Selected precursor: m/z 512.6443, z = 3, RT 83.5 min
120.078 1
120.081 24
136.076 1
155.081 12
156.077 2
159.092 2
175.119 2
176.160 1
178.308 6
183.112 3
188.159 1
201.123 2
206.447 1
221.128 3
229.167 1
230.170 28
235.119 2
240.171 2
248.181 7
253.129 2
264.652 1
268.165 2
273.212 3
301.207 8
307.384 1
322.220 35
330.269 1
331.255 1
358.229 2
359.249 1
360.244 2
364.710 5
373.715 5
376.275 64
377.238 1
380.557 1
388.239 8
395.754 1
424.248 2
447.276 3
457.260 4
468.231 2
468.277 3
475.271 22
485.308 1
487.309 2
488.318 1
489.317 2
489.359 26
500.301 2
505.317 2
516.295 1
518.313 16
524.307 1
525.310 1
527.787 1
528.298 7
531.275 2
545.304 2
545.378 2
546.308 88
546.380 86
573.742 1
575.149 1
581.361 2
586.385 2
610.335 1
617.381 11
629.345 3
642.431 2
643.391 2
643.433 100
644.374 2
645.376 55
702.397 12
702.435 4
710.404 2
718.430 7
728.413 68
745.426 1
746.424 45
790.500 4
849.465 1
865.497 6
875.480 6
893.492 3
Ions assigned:
| m/z | ion |
|---|---|
| 120.081 | imm F |
| 155.081 | internal PG |
| 183.112 | internal VT-H2O |
| 201.123 | internal VT |
| 230.170 | cleaved tag |
| 268.165 | internal PGI |
| 273.212 | a1 |
| 301.207 | b1 |
| 322.220 | y4++ |
| 359.249 | y1-NH3 |
| 360.244 | a2 |
| 376.275 | y1 |
| 388.239 | b2 |
| 395.754 | y5++ |
| 447.276 | a3 |
| 457.260 | b3-H2O |
| 475.271 | b3 |
| 489.359 | y2 |
| 518.313 | a4 |
| 528.298 | b4-H2O |
| 546.308 | b4 |
| 546.380 | y3 |
| 617.381 | a5 |
| 643.433 | y4 |
| 645.376 | b5 |
| 718.430 | a6 |
| 728.413 | b6-H2O |
| 746.424 | b6 |
| 790.500 | y5 |
| 865.497 | a7 |
| 875.480 | b7-H2O |
| 893.492 | b7 |
Peptide call: [+229.1629]-ASSAVTFPGIK[+229.1629]
Conf.: confident
Alternative assignments: none found
Chemical formula: C65[13C]8H120N14[15N]2O19; Precursor error: -0.9 ppm; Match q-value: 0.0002; Source protein: Large neutral amino acids transporter small subunit 4 (Slc43a2, Q8CGA3); Measured neutral mass: 1534.911 Da; Order not fixed by the main ion series: none

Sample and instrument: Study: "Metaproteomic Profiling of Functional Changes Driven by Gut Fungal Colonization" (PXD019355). The sample was obtained from Mus musculus. Sample details: material: jejunal tissue. Cleavage enzyme: trypsin. The peptide ions were fragmented by HCD; the mass spectrometer was Orbitrap Fusion Lumos.